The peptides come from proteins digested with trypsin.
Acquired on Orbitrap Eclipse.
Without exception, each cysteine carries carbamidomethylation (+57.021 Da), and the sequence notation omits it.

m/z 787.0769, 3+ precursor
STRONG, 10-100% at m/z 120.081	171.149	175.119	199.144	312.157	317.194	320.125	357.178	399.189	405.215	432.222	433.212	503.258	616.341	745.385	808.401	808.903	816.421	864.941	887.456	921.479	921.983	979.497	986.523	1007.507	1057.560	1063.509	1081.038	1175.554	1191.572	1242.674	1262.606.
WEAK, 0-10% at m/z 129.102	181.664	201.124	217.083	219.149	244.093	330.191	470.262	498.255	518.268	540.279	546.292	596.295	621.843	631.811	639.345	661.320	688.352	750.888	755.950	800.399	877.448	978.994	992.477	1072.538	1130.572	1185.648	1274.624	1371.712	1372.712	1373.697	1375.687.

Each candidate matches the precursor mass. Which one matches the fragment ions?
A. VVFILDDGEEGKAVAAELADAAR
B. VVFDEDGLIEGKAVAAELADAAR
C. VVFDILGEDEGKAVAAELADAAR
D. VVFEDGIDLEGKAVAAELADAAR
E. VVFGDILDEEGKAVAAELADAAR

Candidate E, VVFGDILDEEGKAVAAELADAAR. Counting the matched b and y ions gives 20 for A, 19 for B, 20 for C, 19 for D and 25 for E.

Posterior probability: 99%
Ions assigned:
120.081	imm. F
171.149	a2
175.119	y1
199.144	b2
317.194	y3
320.125	int. FGD
432.222	y4
503.258	y5
518.268	b5
616.341	y6
621.843	y13++
745.385	y7
750.888	y15++
808.401	y16++
808.903	y16++ iso1
816.421	y8
864.941	y17++
887.456	y9
921.479	y18++
921.983	y18++ iso1
978.994	y19++
979.497	y19++ iso1
986.523	y10
1007.507	y20++
1057.560	y11
1072.538	y21-NH3++
1081.038	y21++
1130.572	y22++
1185.648	y12
1242.674	y13
1371.712	y14
1372.712	y14 iso1
1373.697	b13
Probable co-eluting peptide: DTLSVLDQLLAGAADTHVTYTR (3+, m/z 787.41): b2 217.083, y4 540.279, y5 639.345, y7 877.448, y8 992.477, y9 1063.509, y11 1191.572, y12 1262.606, y13 1375.687